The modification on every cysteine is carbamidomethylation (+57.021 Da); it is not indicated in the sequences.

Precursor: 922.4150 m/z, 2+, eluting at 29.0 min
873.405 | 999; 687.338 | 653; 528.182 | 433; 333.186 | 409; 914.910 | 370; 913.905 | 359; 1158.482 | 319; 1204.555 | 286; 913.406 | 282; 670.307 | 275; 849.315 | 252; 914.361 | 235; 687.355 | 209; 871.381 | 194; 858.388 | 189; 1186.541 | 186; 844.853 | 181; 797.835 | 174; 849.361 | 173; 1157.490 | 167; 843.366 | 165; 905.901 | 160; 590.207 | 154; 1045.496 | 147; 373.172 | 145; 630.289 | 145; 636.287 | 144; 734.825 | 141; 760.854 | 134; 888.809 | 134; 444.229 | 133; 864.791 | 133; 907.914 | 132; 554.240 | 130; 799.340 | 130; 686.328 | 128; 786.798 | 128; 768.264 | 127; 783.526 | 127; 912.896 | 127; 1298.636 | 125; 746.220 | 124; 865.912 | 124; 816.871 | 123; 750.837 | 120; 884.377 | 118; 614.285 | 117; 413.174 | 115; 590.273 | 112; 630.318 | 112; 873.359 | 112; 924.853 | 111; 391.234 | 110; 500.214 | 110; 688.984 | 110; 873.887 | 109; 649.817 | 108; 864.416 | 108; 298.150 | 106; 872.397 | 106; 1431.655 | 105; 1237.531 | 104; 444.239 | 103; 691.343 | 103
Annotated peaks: nothing assigned
First choice: none found

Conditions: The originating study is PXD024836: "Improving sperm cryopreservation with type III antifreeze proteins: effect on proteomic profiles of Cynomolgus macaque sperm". Sample details: organism: Macaca fascicularis; material: sperm. Digestion was done with trypsin. Instrument used: timsTOF Pro.